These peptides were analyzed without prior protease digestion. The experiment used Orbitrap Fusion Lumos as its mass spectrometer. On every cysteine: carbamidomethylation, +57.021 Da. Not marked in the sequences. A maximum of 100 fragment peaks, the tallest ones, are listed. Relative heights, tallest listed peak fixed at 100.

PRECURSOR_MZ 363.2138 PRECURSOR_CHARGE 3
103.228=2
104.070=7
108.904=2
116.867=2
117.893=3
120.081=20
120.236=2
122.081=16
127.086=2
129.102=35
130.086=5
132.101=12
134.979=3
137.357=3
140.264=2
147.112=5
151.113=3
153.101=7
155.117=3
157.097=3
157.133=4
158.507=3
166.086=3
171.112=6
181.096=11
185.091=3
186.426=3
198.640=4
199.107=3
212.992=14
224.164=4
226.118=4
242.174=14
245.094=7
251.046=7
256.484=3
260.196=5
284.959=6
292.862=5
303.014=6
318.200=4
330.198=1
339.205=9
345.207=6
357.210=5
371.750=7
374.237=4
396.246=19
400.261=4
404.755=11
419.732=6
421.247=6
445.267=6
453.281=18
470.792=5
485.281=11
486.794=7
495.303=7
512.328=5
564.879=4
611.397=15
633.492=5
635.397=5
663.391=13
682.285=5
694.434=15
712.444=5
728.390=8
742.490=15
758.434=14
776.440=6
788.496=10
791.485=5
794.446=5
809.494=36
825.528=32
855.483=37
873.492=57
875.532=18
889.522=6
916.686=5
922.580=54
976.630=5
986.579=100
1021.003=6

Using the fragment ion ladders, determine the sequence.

For precursor m/z 363.2138 and charge 3+: neutral mass 1086.620 Da.

Start at 19.018 (water plus a proton) and follow the y series from the C-terminus:
y1 132.101: +113.083 = L/I
y2 260.196: +128.095 = K
y3 374.237: +114.041 = N
y ion 742.490: +368.253 = an unread stretch
y ion 889.522: +147.032 = M(+15.99)
y ion 986.579: +97.057 = P
Last y -> MH+ (whole peptide): 101.05 = T

Partial sequence: TPM[+15.9949]<gap 368.253>NKL. Each L may be isoleucine.

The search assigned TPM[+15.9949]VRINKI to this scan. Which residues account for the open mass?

VRI accounts for the 368.253 gap (calc. 368.254).
Peptide mass: 1086.622 Da (calculated).

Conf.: very strong, 99%
Explained peaks: {"y1": 132.101, "a2": 171.112, "b2-H2O": 181.096, "b2": 199.107, "y2": 260.196, "precursor-H2O+++": 357.210, "y6++": 371.750, "y3": 374.237, "y7++": 445.267, "y8-NH3++": 485.281, "internal RINK": 512.328, "y6": 742.490, "y7-CH4SO": 825.528, "y7": 889.522, "y8-CH4SO": 922.580, "y8": 986.579}